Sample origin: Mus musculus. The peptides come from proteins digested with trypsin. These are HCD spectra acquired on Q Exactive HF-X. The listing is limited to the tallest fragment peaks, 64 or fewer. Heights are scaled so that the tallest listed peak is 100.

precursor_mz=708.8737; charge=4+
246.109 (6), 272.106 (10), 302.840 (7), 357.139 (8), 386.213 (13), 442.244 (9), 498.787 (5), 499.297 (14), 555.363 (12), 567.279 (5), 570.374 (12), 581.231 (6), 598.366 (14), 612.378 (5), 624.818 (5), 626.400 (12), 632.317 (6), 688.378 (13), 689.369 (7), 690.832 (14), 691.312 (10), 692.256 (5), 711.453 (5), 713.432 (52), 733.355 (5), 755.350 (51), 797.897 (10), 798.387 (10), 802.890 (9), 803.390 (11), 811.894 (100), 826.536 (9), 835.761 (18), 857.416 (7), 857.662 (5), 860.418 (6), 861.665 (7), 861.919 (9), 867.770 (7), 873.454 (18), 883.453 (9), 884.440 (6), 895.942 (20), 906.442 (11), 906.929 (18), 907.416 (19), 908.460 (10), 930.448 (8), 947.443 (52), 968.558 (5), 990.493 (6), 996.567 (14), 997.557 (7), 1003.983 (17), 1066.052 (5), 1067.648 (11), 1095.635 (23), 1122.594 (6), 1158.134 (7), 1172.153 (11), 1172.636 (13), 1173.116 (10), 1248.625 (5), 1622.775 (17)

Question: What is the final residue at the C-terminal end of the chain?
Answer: Proline, P.

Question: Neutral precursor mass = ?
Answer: 2831.466 Da, which is the difference m/z − 1.00728 multiplied by 4.

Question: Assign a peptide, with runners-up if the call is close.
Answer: SASEPSLHRTQADELPACLLSAARLVP
Confidence in the match: 99%

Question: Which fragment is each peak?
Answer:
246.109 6 b3
272.106 10 int(PAC)
302.840 7 ?
357.139 8 b4-H2O
386.213 13 int(RTQ)
442.244 9 ?
498.787 5 ?
499.297 14 ?
555.363 12 y5
567.279 5 ?
570.374 12 ?
581.231 6 ?
598.366 14 ?
612.378 5 ?
624.818 5 ?
626.400 12 y6
632.317 6 ?
688.378 13 ?
689.369 7 ?
690.832 14 b13(2+)
691.312 10 ?
692.256 5 ?
711.453 5 ?
713.432 52 y7
733.355 5 ?
755.350 51 b14(2+)
797.897 10 ?
798.387 10 ?
802.890 9 b15-H2O(2+)
803.390 11 b15-NH3(2+)
811.894 100 b15(2+)
826.536 9 ?
835.761 18 b24(3+)
857.416 7 ?
857.662 5 ?
860.418 6 b16(2+)
861.665 7 ?
861.919 9 ?
867.770 7 ?
873.454 18 b25(3+)
883.453 9 ?
884.440 6 ?
895.942 20 b17(2+)
906.442 11 ?
906.929 18 ?
907.416 19 ?
908.460 10 ?
930.448 8 ?
947.443 52 b18(2+)
968.558 5 ?
990.493 6 ?
996.567 14 ?
997.557 7 ?
1003.983 17 b19(2+)
1066.052 5 ?
1067.648 11 ?
1095.635 23 y11-H2O
1122.594 6 ?
1158.134 7 ?
1172.153 11 ?
1172.636 13 y22-NH3(2+)
1173.116 10 ?
1248.625 5 ?
1622.775 17 b15

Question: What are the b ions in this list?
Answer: b3, b13, b14, b15, b16, b17, b18, b19, b24 and b25.

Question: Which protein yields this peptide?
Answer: Serine/threonine-protein kinase A-Raf (Araf, P04627), residues 578 to 604.

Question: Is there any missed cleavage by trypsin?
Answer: Missed sites: 2, after R9 and R24.